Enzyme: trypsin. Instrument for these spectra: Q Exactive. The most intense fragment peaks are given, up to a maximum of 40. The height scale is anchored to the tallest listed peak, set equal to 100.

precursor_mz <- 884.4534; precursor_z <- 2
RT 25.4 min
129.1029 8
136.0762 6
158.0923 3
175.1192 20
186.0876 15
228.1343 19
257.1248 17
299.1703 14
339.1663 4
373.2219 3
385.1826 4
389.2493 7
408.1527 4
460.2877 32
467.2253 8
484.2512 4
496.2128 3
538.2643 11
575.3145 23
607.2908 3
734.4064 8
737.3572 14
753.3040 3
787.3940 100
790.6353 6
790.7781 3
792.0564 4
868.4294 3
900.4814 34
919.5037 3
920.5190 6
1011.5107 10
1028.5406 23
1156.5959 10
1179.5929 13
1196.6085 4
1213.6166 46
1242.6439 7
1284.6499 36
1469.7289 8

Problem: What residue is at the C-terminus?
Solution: Residue: arginine (R).

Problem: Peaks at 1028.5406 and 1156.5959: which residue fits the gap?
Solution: Here the gap is 128.0553, a match for glutamine (Q) with its residue mass of 128.0586.

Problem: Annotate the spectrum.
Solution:
- y(1)-NH3, 158.0923
- y(1), 175.1192
- NA internal, 186.0876
- b(2), 228.1343
- QQ internal, 257.1248
- b(3), 299.1703
- b(4)-NH3, 339.1663
- QAGQ internal, 385.1826
- y(3), 389.2493
- y(4), 460.2877
- b(5)-NH3, 467.2253
- b(5), 484.2512
- b(6)-NH3, 538.2643
- y(5), 575.3145
- y(7), 787.3940
- b(9), 868.4294
- y(8), 900.4814
- y(9)-NH3, 1011.5107
- y(9), 1028.5406
- y(10), 1156.5959
- y(11), 1213.6166
- y(12), 1284.6499
- y(14), 1469.7289

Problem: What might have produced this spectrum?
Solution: LNAGQAGQQLPDDATLR (99%)

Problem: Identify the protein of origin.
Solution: Chaperone SurA (surA, Q7CR87, Salmonella typhimurium), residues 51 to 67 (not unique: other genes encoding it, 2).

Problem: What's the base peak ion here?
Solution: m/z 787.3940 is y(7): the last 7 residues (PDDATLR), charge 1+.

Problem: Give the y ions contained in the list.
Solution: y1, y3, y4, y5, y7, y8, y9, y10, y11, y12 and y14.